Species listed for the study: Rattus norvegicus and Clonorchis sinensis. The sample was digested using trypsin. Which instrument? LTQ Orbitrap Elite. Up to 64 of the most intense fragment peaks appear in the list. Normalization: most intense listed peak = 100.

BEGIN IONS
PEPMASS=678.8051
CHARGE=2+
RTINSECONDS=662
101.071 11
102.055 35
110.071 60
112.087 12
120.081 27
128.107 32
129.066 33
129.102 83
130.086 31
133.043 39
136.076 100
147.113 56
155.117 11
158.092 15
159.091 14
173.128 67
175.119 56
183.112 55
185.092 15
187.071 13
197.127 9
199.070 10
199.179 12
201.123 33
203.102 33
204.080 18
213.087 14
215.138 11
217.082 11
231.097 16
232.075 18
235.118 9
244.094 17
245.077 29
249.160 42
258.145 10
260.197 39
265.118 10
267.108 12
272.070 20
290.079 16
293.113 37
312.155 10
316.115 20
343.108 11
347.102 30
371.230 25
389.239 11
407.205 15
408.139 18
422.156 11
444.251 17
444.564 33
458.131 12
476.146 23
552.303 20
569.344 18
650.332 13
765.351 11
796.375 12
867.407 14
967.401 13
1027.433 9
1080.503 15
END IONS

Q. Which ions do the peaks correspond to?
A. {"Imm-Y": 136.076, "y1-18": 129.102, "a2": 173.128, "y1": 147.113, "b2-18": 183.112, "y2": 260.197, "Imm-C(cam)": 133.043, "Imm-E": 102.055, "b2": 201.123, "y1-17": 130.086, "internal C(cam)AD": 347.102, "y3-18": 371.230, "internal EC(cam)AD": 476.146, "y4": 552.303, "internal ADE": 316.115, "internal DEY": 408.139, "y7": 867.407, "y6": 796.375, "y3": 389.239, "internal EYE": 422.156, "b3-18": 312.155, "y8": 1027.433}

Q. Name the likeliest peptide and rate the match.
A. VTEC(cam)ADEYEIK, confident

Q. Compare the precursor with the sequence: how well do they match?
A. The calculated m/z equals 678.8030; accordingly, the error equals +3.1 ppm.

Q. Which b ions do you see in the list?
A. b2.